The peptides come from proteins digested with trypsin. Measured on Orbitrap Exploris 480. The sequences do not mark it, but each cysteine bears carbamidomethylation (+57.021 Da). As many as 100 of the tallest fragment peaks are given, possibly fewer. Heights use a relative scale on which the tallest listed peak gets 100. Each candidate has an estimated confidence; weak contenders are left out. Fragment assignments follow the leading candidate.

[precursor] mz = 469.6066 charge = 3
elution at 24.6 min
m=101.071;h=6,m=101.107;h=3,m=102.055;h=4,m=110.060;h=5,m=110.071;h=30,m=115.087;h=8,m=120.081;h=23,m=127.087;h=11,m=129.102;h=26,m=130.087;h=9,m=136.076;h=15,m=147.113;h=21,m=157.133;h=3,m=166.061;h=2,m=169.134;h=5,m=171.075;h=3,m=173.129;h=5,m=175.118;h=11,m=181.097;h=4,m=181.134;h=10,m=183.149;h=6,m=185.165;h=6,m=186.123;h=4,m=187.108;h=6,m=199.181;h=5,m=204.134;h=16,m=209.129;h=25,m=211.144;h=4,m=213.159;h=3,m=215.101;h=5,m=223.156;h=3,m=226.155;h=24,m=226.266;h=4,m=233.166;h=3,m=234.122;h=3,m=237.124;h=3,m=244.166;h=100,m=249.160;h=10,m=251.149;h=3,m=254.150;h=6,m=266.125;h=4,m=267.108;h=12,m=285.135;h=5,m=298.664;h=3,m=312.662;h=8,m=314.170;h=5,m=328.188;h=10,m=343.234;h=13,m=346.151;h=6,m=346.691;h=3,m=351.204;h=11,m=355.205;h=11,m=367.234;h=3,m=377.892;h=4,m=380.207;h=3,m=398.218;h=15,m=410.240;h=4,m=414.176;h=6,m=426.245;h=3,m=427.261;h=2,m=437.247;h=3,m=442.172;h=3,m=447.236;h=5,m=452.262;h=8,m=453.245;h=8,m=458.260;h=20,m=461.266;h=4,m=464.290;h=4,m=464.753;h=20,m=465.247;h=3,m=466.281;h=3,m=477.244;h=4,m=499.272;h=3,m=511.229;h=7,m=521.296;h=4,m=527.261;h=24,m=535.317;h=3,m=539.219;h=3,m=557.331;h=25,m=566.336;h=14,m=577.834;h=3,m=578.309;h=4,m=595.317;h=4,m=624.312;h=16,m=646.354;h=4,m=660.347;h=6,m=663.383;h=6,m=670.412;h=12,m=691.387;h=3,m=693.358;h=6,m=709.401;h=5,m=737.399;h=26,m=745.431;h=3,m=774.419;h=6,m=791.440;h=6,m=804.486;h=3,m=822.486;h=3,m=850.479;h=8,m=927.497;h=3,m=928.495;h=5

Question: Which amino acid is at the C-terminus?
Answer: Lysine, K.

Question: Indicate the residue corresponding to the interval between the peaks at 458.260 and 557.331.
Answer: Gap: 99.071 | Match: valine (V) | Residue mass: 99.068

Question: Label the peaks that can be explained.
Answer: 147.113 (y(1)); 244.166 (y(2)); 343.234 (y(3)); 458.260 (y(4)); 557.331 (y(5)); 670.412 (y(6)); 398.218 (b(3)); 527.261 (b(4)); 624.312 (b(5)); 312.662 (b(5)++); 737.399 (b(6)); 850.479 (b(7)); 129.102 (y(1)-H2O); 130.087 (y(1)-NH3); 226.155 (y(2)-H2O); 380.207 (b(3)-H2O); 233.166 (a(2)); 709.401 (a(6)); 822.486 (a(7)); 183.149 (internal PL-CO); 185.165 (internal LV-CO); 187.108 (internal VD-CO); 211.144 (internal PL); 213.159 (internal LV); 215.101 (internal VD); 267.108 (internal HE); 285.135 (internal FH); 314.170 (internal VDV); 328.188 (internal LVD); 414.176 (internal FHE); 477.244 (internal HEPL); 511.229 (internal FHEP); 101.107 (imm. K); 102.055 (imm. E); 110.071 (imm. H); 120.081 (imm. F)

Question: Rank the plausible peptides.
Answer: LFHEPLLVDVPK
Chance of being right: 0.99

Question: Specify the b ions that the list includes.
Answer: b3, b4, b5, b6 and b7.